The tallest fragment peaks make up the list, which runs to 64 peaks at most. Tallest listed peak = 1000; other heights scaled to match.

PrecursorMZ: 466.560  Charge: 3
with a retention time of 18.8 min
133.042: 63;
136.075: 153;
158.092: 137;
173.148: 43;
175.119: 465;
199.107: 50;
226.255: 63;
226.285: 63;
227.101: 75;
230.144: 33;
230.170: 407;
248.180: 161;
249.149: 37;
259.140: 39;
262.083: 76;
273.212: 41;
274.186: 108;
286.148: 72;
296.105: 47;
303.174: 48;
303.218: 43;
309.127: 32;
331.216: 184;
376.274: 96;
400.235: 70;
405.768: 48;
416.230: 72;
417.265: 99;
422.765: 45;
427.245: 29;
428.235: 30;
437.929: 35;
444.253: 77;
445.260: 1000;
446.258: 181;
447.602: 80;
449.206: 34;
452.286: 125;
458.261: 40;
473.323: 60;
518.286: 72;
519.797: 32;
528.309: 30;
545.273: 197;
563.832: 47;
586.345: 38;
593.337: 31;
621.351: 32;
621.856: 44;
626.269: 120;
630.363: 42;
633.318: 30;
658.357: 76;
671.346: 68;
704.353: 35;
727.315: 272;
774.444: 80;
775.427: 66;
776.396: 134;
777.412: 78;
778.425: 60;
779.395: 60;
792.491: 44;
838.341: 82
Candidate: [+229.1629]-TNPETC[+57.0215]YQR
Estimated probability: 0.99
Modified residues: a TMT 6/10/11-plex tag on the N-terminus and carbamidomethylation on C6
Calculated mass: 1396.6608 Da
Explained intensity: 55%
Backbone bonds with an ion: 6 of 8
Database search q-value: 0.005
Taxon: Homo sapiens
Neutral mass: 1396.658 Da
Residues whose order the peaks leave open: P3-E4, C6-Y7
Annotation:
mz,ion
133.04,imm. C(cam)
136.08,imm. Y
158.09,y1-NH3
175.12,y1
199.11,internal-PE-CO
227.10,internal-PE
230.17,cleaved tag
262.08,internal-TC[+57.0215]
286.15,y2-NH3
303.17,y2
303.22,a1
331.22,b1
417.27,a2
427.25,b2-H2O
428.24,b2-NH3
445.26,b2
449.21,y3-NH3
626.27,y4
671.35,b4
727.32,y5
838.34,y6-H2O

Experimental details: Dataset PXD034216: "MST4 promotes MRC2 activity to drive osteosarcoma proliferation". Source species: Homo sapiens. The sample: strain: SaOS-2; material: osteosarcoma cells; tmt mix: MST4 overexpression and empty vector control, three replicates each. Peptides were generated by digestion with trypsin. MS2 spectra: HCD, acquired on Orbitrap Fusion.